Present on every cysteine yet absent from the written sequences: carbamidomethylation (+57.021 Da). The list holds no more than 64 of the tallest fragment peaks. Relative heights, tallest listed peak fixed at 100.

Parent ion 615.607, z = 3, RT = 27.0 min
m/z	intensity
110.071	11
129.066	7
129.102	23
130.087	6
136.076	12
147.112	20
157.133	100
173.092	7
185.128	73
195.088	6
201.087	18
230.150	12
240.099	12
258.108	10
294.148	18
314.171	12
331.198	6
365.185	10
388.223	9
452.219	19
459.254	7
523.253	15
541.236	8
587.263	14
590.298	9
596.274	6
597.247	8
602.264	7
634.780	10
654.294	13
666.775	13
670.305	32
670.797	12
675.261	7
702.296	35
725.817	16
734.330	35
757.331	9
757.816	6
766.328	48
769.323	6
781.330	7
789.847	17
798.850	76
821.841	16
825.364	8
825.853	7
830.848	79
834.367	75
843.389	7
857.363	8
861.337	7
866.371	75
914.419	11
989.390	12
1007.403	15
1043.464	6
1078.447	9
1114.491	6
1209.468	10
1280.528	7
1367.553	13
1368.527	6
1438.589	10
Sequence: LAEQAERYDDMASAM(ox)K, 90%
Formula: C75H121N21O29S2
Calculated monoisotopic mass: 1843.8080 Da
Stretches of unproven order: R7-D9
Annotation: y(1) 147.112, y(2) 294.148, y(3) 365.185, y(4) 452.219, y(5) 523.253, y(6) 654.294, y(7) 769.323, y(10)²⁺ 602.264, y(11)²⁺ 666.775, y(12)²⁺ 702.296, y(13)²⁺ 766.328, y(14)²⁺ 830.848, y(15)²⁺ 866.371, b(2) 185.128, b(3) 314.171, b(10)²⁺ 596.274, y(1)-H2O 129.102, y(1)-NH3 130.087, y(2)-CH4SO 230.150, y(5)-CH4SO 459.254, y(6)-CH4SO 590.298, y(11)-CH4SO²⁺ 634.780, y(12)-CH4SO²⁺ 670.305, y(13)-CH4SO²⁺ 734.330, y(13)-H2O²⁺ 757.331, y(13)-NH3²⁺ 757.816, y(14)-CH4SO²⁺ 798.850, y(14)-H2O²⁺ 821.841, y(15)-CH4SO²⁺ 834.367, y(15)-H2O²⁺ 857.363, b(10)-H2O²⁺ 587.263, a(2) 157.133, AE-CO internal 173.092, AE internal 201.087, EQ-H2O internal 240.099, EQ internal 258.108, Y immonium 136.076

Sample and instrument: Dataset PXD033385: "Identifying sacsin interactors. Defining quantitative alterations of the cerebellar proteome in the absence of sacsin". Organisms in this study: Homo sapiens and Mus musculus. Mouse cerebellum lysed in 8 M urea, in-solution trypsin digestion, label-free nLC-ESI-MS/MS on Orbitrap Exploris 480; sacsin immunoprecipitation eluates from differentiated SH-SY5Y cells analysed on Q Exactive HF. Sample conditions: strain: C57BL/6; material: cerebellum; genotype: wild type; extract: whole tissue lysate (8 M urea); method: Orbitrap Exploris 480. Proteolysis: trypsin. Acquired with HCD fragmentation.